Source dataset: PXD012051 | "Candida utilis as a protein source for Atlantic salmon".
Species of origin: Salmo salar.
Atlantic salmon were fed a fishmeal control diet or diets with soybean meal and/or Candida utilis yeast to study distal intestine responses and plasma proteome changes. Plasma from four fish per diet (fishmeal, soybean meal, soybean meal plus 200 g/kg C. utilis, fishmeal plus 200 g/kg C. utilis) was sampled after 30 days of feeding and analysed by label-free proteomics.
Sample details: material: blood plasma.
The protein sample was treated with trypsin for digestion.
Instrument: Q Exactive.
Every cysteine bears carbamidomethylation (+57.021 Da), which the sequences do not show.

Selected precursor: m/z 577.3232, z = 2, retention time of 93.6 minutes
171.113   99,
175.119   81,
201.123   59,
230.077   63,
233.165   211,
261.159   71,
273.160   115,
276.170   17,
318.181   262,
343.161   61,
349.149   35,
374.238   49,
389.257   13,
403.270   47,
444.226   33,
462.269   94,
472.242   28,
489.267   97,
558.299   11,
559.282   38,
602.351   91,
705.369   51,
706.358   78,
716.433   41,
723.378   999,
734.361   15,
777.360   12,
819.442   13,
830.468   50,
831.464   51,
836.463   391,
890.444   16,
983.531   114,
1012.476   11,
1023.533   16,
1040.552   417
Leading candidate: IGFIFNSISR
Confidence: 0.99
Modifications: none
Chemical formula: C54H84N14O14
Matched intensity: 79%
Backbone bonds with an ion: 6 of 9
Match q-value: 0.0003
Order not shown by the fragments: F5-N6, S7-S9
Labelled peaks:
  171.113 b2
  175.119 y1
  201.123 internal SI
  233.165 internal FI-CO
  261.159 internal FI
  318.181 b3
  349.149 internal FNS
  462.269 y4
  558.299 y5-H2O
  559.282 y5-NH3
  705.369 y6-H2O
  706.358 y6-NH3
  723.378 y6
  819.442 y7-NH3
  836.463 y7
  983.531 y8
  1023.533 y9-NH3
  1040.552 y9
Likely also present: FKLEQSYDLIDNLK/3 at m/z 575.97, with b2 276.170, y3 374.238, b3 389.257, y4 489.267, y5 602.351, y7 830.468